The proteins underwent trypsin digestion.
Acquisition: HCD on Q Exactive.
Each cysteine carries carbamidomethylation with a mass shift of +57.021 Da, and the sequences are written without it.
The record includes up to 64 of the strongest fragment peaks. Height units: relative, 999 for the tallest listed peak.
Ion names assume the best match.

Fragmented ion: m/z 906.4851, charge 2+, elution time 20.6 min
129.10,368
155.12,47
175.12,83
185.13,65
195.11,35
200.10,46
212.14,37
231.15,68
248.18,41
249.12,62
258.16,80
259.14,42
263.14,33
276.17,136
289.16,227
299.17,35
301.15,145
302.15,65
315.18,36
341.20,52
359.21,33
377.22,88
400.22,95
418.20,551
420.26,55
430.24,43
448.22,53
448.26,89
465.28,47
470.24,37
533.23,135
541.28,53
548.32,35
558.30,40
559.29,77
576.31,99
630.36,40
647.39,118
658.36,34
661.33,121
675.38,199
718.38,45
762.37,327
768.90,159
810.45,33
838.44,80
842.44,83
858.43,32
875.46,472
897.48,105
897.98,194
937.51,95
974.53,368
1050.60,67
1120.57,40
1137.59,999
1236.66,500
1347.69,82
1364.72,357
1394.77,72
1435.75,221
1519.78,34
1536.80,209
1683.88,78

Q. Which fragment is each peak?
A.
y1	175.12
y3	289.16
y4	418.20
y5	533.23
y6	661.33
y7	762.37
y8	875.46
y9	974.53
y10	1137.59
y11	1236.66
y12	1364.72
y13	1435.75
y13 2+	718.38
y14	1536.80
y14 2+	768.90
y15	1683.88
y15 2+	842.44
b2	276.17
b3	377.22
b4	448.26
b5	576.31
b6	675.38
b7	838.44
b8	937.51
b9	1050.60
b12	1394.77
y8-NH3	858.43
y10-NH3	1120.57
y12-NH3	1347.69
y14-NH3	1519.78
b2-H2O	258.16
b2-NH3	259.14
b3-H2O	359.21
b4-H2O	430.24
b5-H2O	558.30
b5-NH3	559.29
b6-NH3	658.36
a2	248.18
a4	420.26
a5	548.32
a6	647.39
a7	810.45
parent-H2O 2+	897.48
parent-NH3 2+	897.98
internal AQ	200.10
internal FT	249.12
internal VY	263.14
internal AQV	299.17
internal TAQ	301.15
internal TAQV	400.22
internal FTAQ	448.22

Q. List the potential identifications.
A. KFTAQVYVLTKDEGGR [very high, 99%]